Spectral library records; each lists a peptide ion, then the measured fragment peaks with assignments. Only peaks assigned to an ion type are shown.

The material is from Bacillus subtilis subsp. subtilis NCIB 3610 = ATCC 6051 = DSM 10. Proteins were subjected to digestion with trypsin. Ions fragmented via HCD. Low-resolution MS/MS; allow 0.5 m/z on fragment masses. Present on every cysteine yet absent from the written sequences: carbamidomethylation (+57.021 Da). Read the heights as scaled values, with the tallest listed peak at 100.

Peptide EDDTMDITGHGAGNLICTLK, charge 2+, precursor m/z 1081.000
* 260.20=34 "y_2"
* 361.16=39 "y_3"
* 443.19=63 "b_4-H2O"
* 461.16=33 "b_4"
* 521.22=90 "y_4"
* 592.20=31 "b_5"
* 634.47=41 "y_5"
* 689.14=29 "b_6-H2O"
* 707.20=62 "b_6"
* 918.49=23 "y_8"
* 1046.53=70 "y_10"
* 1047.58=31 "y_10 iso1"
* 1072.18=100 "prec-H2O++"
* 1115.48=23 "b_10"
* 1183.53=36 "y_11"
Est. probability: 0.99

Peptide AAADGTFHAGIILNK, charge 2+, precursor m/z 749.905
* 214.13=15 "b_3"
* 243.11=19 "y_2-H2O"
* 261.20=100 "y_2"
* 329.12=13 "b_4"
* 357.20=23 "y_3-NH3"
* 374.19=53 "y_3"
* 433.49=14 "y_8++"
* 469.17=13 "b_6-H2O"
* 487.20=30 "b_6 or y_4"
* 643.45=16 "y_12++"
* 679.02=21 "y_13++"
* 728.39=28 "y_7"
* 740.90=23 "prec-H2O++"
* 771.25=31 "b_8"
* 842.31=28 "b_9"
* 865.44=41 "y_8"
* 899.38=41 "b_10"
* 1012.44=67 "y_9 or b_11"
* 1125.63=47 "b_12"
* 1126.68=18 "b_12 iso1"
* 1170.61=14 "y_11"
Est. probability: 0.99